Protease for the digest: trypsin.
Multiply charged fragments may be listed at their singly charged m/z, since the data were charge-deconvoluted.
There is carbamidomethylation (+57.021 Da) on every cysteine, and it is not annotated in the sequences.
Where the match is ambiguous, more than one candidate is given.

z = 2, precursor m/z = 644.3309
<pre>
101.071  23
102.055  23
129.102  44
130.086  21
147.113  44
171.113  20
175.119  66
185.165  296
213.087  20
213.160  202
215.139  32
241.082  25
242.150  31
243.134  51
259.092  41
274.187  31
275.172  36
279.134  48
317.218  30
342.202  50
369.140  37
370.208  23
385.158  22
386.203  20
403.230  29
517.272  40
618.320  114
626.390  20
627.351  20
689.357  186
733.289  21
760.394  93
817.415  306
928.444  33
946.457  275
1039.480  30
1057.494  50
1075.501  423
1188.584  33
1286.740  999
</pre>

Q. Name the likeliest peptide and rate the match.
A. VLEEGAATNEVR, probability 99%

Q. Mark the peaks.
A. 102.055 (immonium E) | 175.119 (y1) | 185.165 (a2) | 213.160 (b2) | 215.139 (int LE-CO) | 241.082 (int EE-H2O) | 243.134 (int LE) | 259.092 (int EE) | 274.187 (y2) | 342.202 (b3) | 386.203 (y3-NH3) | 403.230 (y3) | 517.272 (y4) | 618.320 (y5) | 689.357 (y6) | 760.394 (y7) | 817.415 (y8) | 928.444 (y9-H2O) | 946.457 (y9) | 1057.494 (y10-H2O) | 1075.501 (y10) | 1188.584 (y11)

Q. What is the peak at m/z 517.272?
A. That's y4 at m/z 517.272, in other words the last 4 residues (NEVR), charge 1+.